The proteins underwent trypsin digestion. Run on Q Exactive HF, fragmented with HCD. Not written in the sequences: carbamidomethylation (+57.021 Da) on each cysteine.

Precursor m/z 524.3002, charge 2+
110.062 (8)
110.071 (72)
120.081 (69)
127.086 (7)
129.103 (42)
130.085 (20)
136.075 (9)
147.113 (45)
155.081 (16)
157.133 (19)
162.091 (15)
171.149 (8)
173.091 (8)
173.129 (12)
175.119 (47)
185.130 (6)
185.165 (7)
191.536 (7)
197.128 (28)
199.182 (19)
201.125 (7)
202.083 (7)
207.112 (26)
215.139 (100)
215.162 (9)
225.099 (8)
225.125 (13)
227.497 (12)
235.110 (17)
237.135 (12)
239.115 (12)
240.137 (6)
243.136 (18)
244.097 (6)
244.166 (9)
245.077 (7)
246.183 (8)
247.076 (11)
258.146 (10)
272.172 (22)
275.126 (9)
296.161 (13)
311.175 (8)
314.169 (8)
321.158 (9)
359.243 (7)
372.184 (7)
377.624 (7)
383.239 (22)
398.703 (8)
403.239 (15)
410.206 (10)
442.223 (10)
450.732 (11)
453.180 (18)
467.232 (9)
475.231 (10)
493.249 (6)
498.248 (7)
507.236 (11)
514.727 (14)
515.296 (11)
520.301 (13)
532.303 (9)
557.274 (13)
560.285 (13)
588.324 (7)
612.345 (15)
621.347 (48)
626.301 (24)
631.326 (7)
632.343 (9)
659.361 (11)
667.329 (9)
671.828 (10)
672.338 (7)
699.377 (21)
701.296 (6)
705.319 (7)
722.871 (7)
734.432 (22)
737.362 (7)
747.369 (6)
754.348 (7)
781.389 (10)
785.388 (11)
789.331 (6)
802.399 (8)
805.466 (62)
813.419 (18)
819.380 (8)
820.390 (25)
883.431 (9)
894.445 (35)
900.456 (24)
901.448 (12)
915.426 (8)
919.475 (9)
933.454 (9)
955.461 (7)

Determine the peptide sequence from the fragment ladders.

For the precursor at m/z 524.3002 in charge state 2+, the neutral mass is 1046.586 Da.

Take water plus a proton (19.018) as the start and read the y series from the C-terminus:
y1 147.113: +128.095 = K
y2 246.183: +99.070 = V
y3 383.239: +137.056 = H
y4 520.301: +137.062 = H
y5 621.347: +101.046 = T
y6 734.432: +113.085 = L/I
y7 805.466: +71.034 = A
Last y ion to whole peptide (MH+): 242.13 = a mass that would fit E + L/I, or K + N

Starting from a proton (1.007), the b series reads from the N-terminus:
b2 243.136: +242.129 = a mass that would fit E + L/I, or K + N
b3 314.169: +71.033 = A

The steps fix [gap 242.129]ALTHHVK, where a mass stands for residues that they leave open. I and L are not distinguished.

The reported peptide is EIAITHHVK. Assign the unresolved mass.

Gap 242.129 -> EI (242.127)
Its calculated mass is 1046.587 Da, and the precursor gives 1046.586.

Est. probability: 99%
Assigned peaks: imm H = 110.071, y1-H2O = 129.103, y1-NH3 = 130.085, y1 = 147.113, a2 = 215.139, b2-H2O = 225.125, b2 = 243.136, y2 = 246.183, b3-H2O = 296.161, y5++ = 311.175, b3 = 314.169, y3 = 383.239, y7++ = 403.239, p-H2O++ = 515.296, y4 = 520.301, y5 = 621.347, y6 = 734.432, y7 = 805.466